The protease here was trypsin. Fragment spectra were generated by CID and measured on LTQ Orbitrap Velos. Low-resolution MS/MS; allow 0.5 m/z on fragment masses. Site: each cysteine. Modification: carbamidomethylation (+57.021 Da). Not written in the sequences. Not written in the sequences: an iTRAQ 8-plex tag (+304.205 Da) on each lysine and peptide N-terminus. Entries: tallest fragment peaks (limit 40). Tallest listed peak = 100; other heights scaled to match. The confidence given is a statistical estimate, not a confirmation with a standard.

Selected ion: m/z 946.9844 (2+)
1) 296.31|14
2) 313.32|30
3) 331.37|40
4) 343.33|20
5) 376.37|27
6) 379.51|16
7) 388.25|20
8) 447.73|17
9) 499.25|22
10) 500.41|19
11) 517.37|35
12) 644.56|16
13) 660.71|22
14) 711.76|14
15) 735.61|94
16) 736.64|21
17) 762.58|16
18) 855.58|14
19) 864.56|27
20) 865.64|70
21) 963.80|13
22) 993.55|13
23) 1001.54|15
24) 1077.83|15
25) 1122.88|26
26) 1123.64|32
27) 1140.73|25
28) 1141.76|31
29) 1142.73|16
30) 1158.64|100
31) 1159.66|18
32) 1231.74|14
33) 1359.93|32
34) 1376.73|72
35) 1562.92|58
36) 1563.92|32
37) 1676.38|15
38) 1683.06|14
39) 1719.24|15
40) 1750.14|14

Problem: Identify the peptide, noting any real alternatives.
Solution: TLTDEVNSPDADRR (99%)

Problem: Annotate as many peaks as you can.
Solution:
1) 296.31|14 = unassigned
2) 313.32|30 = y2-H2O
3) 331.37|40 = y2
4) 343.33|20 = unassigned
5) 376.37|27 = unassigned
6) 379.51|16 = unassigned
7) 388.25|20 = unassigned
8) 447.73|17 = unassigned
9) 499.25|22 = unassigned
10) 500.41|19 = unassigned
11) 517.37|35 = y4
12) 644.56|16 = unassigned
13) 660.71|22 = unassigned
14) 711.76|14 = unassigned
15) 735.61|94 = b4
16) 736.64|21 = b4 isotope
17) 762.58|16 = unassigned
18) 855.58|14 = unassigned
19) 864.56|27 = b5
20) 865.64|70 = unassigned
21) 963.80|13 = b6
22) 993.55|13 = unassigned
23) 1001.54|15 = unassigned
24) 1077.83|15 = unassigned
25) 1122.88|26 = unassigned
26) 1123.64|32 = unassigned
27) 1140.73|25 = unassigned
28) 1141.76|31 = unassigned
29) 1142.73|16 = unassigned
30) 1158.64|100 = y10
31) 1159.66|18 = y10 isotope
32) 1231.74|14 = unassigned
33) 1359.93|32 = unassigned
34) 1376.73|72 = b10
35) 1562.92|58 = b12
36) 1563.92|32 = b12 isotope
37) 1676.38|15 = unassigned
38) 1683.06|14 = unassigned
39) 1719.24|15 = unassigned
40) 1750.14|14 = unassigned

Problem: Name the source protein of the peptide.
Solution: SWI/SNF related, matrix associated, actin dependent regulator of chromatin, subfamily c, member 2 (Smarcc2, D4A510, Rattus norvegicus), residues 276 to 289 (shared; other genes: 1).